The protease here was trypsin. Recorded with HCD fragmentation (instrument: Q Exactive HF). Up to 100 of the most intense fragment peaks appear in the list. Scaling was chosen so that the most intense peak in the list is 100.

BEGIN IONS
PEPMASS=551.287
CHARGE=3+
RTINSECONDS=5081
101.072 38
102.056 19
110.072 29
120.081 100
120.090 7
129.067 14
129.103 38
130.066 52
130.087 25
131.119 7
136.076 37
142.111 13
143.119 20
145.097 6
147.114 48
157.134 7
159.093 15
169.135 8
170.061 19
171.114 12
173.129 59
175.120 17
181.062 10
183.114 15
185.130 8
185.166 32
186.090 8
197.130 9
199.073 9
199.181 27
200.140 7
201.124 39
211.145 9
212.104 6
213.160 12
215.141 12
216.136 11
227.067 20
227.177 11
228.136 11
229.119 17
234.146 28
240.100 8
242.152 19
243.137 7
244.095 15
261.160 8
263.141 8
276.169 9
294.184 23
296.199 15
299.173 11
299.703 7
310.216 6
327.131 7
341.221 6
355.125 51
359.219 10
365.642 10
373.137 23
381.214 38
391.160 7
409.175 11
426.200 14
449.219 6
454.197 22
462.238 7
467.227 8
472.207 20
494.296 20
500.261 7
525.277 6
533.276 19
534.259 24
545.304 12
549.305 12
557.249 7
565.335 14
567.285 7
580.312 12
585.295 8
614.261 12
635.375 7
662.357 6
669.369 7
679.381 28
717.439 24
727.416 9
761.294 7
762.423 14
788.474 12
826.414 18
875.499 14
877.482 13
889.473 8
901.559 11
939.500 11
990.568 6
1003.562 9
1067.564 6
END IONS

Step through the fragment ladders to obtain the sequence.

Taking the precursor at m/z 551.287 with its charge of 3+, we get a neutral mass of 1650.839 Da.

Reading the y ions from the C-terminus, with water plus a proton (19.018) as the start:
y1 147.114: +128.096 = K
y2 234.146: +87.032 = S
y3 381.214: +147.068 = F
y4 494.296: +113.082 = L/I
y5 565.335: +71.039 = A
y6 679.381: +114.046 = N
y7 826.414: +147.033 = M(+15.99)
y8 939.500: +113.086 = L/I
y9 1067.564: +128.064 = Q
From the last y ion up to MH+: 584.28 = an unread stretch

b series from the N-terminal end, starting value H+ (1.007):
b 373.137: +372.130 = an unread stretch
b 472.207: +99.070 = V
b 585.295: +113.088 = L/I

That gives [372.130 Da]VLQLM(ox)NALFSK; these steps do not settle the rest. Leu and Ile weigh the same, so both are written L.

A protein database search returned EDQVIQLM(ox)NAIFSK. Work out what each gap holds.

The gap of 372.130 is EDQ, calculated 372.128.
The peptide's calculated mass is 1650.829 Da.

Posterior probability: 99%
Fragment annotation: 101.072 [Q immonium], 102.056 [a1], 120.081 [F immonium], 129.103 [y1-H2O], 130.087 [y1-NH3], 147.114 [y1], 216.136 [y2-H2O], 227.067 [b2-H2O], 234.146 [y2], 299.173 [int NAI], 341.221 [int QVI], 355.125 [b3-H2O], 373.137 [b3], 381.214 [y3], 454.197 [b4-H2O], 472.207 [b4], 494.296 [y4], 525.277 [y9-H2O 2+], 565.335 [y5], 567.285 [b5-H2O], 585.295 [b5], 662.357 [y6-NH3], 679.381 [y6], 762.423 [y7-CH4SO], 826.414 [y7], 875.499 [y8-CH4SO], 939.500 [y8], 1003.562 [y9-CH4SO], 1067.564 [y9]